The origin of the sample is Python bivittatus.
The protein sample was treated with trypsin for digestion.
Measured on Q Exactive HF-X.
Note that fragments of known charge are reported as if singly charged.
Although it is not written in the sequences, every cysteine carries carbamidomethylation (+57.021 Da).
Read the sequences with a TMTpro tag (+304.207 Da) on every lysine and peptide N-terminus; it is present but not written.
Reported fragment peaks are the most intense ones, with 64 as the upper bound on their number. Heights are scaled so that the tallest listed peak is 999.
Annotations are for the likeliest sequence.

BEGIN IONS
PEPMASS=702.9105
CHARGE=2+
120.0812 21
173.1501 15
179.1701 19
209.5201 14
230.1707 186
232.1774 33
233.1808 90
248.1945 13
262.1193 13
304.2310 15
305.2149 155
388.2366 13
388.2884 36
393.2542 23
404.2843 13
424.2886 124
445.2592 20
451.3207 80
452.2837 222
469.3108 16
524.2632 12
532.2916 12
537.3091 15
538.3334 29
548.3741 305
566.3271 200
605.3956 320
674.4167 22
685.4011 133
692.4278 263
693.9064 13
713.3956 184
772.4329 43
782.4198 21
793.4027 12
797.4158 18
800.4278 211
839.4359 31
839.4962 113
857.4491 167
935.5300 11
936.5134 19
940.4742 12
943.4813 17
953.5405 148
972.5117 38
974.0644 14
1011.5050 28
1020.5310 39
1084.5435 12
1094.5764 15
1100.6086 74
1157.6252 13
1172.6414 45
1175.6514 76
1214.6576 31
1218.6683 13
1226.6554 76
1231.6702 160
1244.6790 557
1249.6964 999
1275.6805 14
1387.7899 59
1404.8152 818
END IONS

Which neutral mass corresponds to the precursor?
The calculation (m/z − 1.00728) × 2 returns 1403.806 Da.

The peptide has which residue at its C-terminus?
Lysine (K).

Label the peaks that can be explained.
451.3207: y(1)+ +K
548.3741: y(2)+ +P
605.3956: y(3)+ +G
692.4278: y(4)+ +S
839.4962: y(5)+ +F
953.5405: y(6)+ +N
452.2837: b(1)+ +F
566.3271: b(2)+ +N
713.3956: b(3)+ +F
800.4278: b(4)+ +S
857.4491: b(5)+ +G
674.4167: y(4)-H2O+
935.5300: y(6)-H2O+
782.4198: b(4)-H2O+
839.4359: b(5)-H2O+
424.2886: a(1)+
538.3334: a(2)+
685.4011: a(3)+
772.4329: a(4)+
693.9064: p-H2O++
1404.8152: p+
262.1193: internal-NF
120.0812: Imm-F
305.2149: cleaved tag

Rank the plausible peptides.
FNFSGPK
Probability: 0.99